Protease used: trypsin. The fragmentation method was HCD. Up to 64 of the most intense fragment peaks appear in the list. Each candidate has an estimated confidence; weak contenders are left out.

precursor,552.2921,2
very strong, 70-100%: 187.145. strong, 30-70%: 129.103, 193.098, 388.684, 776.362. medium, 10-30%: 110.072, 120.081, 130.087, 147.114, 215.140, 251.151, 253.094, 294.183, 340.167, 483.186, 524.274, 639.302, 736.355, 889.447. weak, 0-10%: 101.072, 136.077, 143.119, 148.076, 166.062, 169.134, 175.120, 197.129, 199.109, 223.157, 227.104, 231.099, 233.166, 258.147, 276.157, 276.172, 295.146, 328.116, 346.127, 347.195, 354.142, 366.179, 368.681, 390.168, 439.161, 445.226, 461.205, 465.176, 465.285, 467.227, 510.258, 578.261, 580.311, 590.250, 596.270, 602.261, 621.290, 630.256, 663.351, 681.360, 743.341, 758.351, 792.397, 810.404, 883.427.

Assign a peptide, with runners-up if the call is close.
1. TIIHDTQ[Deamidated]FK (prob. 99%)

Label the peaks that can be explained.
- y(1), 147.114
- y(2), 294.183
- y(4), 524.274
- y(5), 639.302
- y(6), 776.362
- y(6)²⁺, 388.684
- y(7), 889.447
- y(7)²⁺, 445.226
- b(2), 215.140
- b(4), 465.285
- b(5), 580.311
- b(6), 681.360
- b(7), 810.404
- y(1)-H2O, 129.103
- y(1)-NH3, 130.087
- y(2)-H2O, 276.172
- y(5)-H2O, 621.290
- y(6)-H2O, 758.351
- b(2)-H2O, 197.129
- b(6)-H2O, 663.351
- b(7)-H2O, 792.397
- a(2), 187.145
- int(IH-CO), 223.157
- int(TQ[Deamidated]), 231.099
- int(IH), 251.151
- int(HD), 253.094
- int(DTQ[Deamidated]-H2O), 328.116
- int(DTQ[Deamidated]), 346.127
- int(HDT), 354.142
- int(IHD), 366.179
- int(IHDT), 467.227
- int(HDTQ[Deamidated]), 483.186
- H immonium, 110.072
- F immonium, 120.081

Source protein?
Titin (TTN, Q8WZ42), residues 24402 to 24410.

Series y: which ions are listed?
y1, y2, y4, y5, y6 and y7.